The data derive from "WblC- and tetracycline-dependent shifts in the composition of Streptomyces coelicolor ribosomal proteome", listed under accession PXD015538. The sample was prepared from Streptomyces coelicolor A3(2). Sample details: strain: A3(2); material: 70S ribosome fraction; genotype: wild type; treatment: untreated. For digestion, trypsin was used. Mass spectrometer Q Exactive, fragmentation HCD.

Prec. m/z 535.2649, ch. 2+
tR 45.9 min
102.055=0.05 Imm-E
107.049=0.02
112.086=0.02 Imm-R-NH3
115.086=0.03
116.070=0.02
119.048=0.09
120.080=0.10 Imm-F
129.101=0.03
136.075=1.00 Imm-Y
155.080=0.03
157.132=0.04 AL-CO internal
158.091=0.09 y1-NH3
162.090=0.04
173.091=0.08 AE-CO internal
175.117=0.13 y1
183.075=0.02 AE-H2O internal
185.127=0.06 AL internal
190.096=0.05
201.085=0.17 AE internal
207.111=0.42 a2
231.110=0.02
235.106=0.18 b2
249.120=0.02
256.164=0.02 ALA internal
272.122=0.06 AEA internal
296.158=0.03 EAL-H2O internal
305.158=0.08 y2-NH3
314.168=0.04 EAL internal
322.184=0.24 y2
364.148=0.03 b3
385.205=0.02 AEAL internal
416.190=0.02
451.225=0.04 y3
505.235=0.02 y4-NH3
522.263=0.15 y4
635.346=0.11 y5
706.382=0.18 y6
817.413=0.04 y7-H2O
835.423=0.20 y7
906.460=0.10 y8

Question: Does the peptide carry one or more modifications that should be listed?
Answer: Modifications to report: none.

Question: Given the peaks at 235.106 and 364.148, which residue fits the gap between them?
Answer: The gap comes to 129.042. The residue that fits is glutamate (E), residue mass 129.043.

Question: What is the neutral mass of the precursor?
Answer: Take the m/z, subtract 1.00728, multiply what remains by 2, and you get 1068.515 Da.

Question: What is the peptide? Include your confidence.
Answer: YAEALAEFR
Conf.: very strong, 99%
Alternatives: none

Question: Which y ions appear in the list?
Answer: y1, y2, y3, y4, y5, y6, y7 and y8.

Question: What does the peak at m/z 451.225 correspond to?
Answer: At m/z 451.225 the ion is y3, which denotes the last 3 residues (EFR), charge 1+.

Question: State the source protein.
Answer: Tetratricopeptide repeat protein (SCO1790, Q9S210), residues 45 to 53.

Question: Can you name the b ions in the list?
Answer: b2 and b3.